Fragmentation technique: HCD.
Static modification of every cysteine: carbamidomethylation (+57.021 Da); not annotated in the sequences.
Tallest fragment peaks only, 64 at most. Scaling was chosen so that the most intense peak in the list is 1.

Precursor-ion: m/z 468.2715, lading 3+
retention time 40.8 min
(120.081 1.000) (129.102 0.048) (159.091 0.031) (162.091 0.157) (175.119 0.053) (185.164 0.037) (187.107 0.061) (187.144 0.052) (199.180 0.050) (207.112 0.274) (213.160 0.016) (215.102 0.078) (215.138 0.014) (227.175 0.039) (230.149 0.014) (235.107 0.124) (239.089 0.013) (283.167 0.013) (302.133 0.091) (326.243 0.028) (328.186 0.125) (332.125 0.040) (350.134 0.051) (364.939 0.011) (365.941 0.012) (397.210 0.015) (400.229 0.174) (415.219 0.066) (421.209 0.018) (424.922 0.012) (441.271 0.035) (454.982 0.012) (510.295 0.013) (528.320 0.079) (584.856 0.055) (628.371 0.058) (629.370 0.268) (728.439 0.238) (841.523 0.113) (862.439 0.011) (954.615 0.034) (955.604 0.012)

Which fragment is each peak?
y1 +R at 175.119, y3 +PQ at 400.229, y4 +K at 528.320, y5 +T at 629.370, y6 +V at 728.439, y7 +L at 841.523, y8 +L at 954.615, y10²⁺ +DV at 584.856, y11²⁺ +S at 628.371, b2 +FS at 235.107, b3 +D at 350.134, b3-H2O at 332.125, a2 at 207.112, internal VL-CO at 185.164, internal DV-CO at 187.107, internal LL-CO at 199.180, internal VL at 213.160, internal DV at 215.102, internal LL at 227.175, internal TK at 230.149, internal SDV at 302.133, internal VLL at 326.243, internal DVL at 328.186, internal SDVL at 415.219, internal DVLL at 441.271, imm F at 120.081

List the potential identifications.
FSDVLLVTKPQR, probability 99%

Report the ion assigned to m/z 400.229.
m/z: 400.229 | Ion: y3 | Description: the last 3 residues (PQR), charge 1+

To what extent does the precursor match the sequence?
Taking 468.2733 as the calculated m/z, the error equals -3.8 ppm.

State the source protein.
Pleckstrin homology domain-containing family G member 6 (PLEKHG6, Q3KR16), residues 433 to 444.

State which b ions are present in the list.
b2 and b3.